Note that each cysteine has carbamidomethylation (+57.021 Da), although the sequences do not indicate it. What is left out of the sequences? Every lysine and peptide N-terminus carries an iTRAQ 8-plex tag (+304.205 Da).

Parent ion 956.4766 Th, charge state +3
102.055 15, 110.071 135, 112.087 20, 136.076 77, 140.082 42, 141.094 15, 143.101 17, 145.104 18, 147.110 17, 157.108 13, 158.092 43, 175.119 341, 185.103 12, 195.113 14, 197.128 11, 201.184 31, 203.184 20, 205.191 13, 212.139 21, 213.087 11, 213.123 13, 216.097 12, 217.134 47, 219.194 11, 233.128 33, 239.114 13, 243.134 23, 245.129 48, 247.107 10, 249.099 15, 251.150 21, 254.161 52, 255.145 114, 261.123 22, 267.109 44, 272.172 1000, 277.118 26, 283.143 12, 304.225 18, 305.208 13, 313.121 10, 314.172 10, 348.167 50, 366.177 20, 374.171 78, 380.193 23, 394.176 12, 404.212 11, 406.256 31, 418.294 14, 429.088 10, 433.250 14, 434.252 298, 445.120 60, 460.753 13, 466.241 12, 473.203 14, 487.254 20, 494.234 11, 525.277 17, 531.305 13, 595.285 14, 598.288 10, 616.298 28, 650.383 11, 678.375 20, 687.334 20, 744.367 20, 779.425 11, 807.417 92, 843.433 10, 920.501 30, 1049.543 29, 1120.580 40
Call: EPFELEAFYTNLHEVPYPDPR (prob. 99%)
Modifications: only the fixed ones | Formula: C127[13C]7H191N30[15N]O39 | Precursor error: -1.4 ppm | Bond coverage: 11 of 20 | Observed mass: 2866.408 Da | Order not fixed by the main ion series: F8-E14, P16-D19
Matched peaks:
m/z 102.055: imm E
m/z 110.071: imm H
m/z 112.087: imm R-NH3
m/z 136.076: imm Y
m/z 157.108: y1-H2O
m/z 158.092: y1-NH3
m/z 175.119: y1
m/z 197.128: int(VP)
m/z 213.087: int(PD)
m/z 216.097: int(TN)
m/z 217.134: int(PF-CO)
m/z 233.128: int(PY-CO)
m/z 239.114: int(HE-CO)
m/z 243.134: int(EL)
m/z 245.129: int(PF)
m/z 249.099: int(HE-H2O)
m/z 251.150: int(LH)
m/z 254.161: y2-H2O
m/z 255.145: y2-NH3
m/z 261.123: int(PY)
m/z 267.109: int(HE)
m/z 272.172: y2
m/z 277.118: int(FE)
m/z 305.208: cleaved tag
m/z 314.172: int(LEA)
m/z 348.167: int(HEV-H2O)
m/z 366.177: int(HEV)
m/z 374.171: int(PFE)
m/z 380.193: int(LHE)
m/z 406.256: a1
m/z 434.252: b1
m/z 466.241: y4-H2O
m/z 473.203: int(PYPD)
m/z 487.254: int(PFEL)
m/z 494.234: int(NLHE)
m/z 531.305: b2
m/z 616.298: int(PFELE)
m/z 650.383: a3
m/z 678.375: b3
m/z 687.334: int(PFELEA)
m/z 744.367: y6
m/z 779.425: a4
m/z 807.417: b4
m/z 843.433: y7
m/z 920.501: b5
m/z 1049.543: b6
m/z 1120.580: b7

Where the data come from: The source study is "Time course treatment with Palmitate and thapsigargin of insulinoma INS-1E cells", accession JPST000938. The sample analysed here came from Rattus rattus. The protease here was trypsin. The fragmentation method was HCD, and the measurements were made on LTQ Orbitrap Velos.